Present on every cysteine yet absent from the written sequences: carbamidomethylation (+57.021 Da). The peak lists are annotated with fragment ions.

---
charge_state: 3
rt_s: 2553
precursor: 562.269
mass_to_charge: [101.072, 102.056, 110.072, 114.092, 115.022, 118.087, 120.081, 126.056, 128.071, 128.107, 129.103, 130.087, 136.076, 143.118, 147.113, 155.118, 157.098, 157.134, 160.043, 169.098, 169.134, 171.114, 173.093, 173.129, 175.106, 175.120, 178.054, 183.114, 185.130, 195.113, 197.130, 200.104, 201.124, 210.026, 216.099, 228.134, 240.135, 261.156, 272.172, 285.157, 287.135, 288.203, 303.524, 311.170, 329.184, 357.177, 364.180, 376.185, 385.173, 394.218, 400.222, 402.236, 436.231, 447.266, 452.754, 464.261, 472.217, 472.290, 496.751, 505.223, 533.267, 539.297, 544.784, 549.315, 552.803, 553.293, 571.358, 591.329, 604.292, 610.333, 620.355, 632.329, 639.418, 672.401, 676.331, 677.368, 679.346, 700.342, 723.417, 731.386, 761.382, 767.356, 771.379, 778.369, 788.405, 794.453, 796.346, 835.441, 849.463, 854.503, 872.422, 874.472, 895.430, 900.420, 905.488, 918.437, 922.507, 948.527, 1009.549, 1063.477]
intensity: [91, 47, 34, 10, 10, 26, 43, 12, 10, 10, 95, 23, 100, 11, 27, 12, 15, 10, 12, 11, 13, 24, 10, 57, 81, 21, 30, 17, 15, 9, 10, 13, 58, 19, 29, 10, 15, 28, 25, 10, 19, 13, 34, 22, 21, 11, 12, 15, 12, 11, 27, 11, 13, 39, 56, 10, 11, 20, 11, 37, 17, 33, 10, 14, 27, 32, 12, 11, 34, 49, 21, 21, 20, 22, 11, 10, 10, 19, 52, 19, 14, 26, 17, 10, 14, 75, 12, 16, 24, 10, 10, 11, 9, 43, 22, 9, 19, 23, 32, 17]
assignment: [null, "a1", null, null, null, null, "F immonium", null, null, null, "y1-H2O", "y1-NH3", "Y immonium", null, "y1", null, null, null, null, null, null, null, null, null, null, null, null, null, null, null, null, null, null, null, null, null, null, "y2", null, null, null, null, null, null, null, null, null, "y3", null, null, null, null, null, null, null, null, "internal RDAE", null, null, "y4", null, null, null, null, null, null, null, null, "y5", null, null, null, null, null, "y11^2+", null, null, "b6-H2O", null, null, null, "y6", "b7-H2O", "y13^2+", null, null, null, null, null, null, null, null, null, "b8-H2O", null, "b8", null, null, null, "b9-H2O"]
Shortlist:
1) EGFIRDAEYVEDNK, probability 0.99
Modified residues: none | Intensity explained: 26% | Bonds covered: 8 of 13 | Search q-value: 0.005 | Observed mass: 1683.785 Da

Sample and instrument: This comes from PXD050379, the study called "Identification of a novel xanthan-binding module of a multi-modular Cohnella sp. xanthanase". Source species: Cohnella sp. Conditions of this sample: strain: 56 VKM B-36720; genome: JAZDQE000000000; material: culture supernatant (secretome); extract: in-gel tryptic digest. The digesting enzyme was trypsin. Setup: Q Exactive HF, HCD.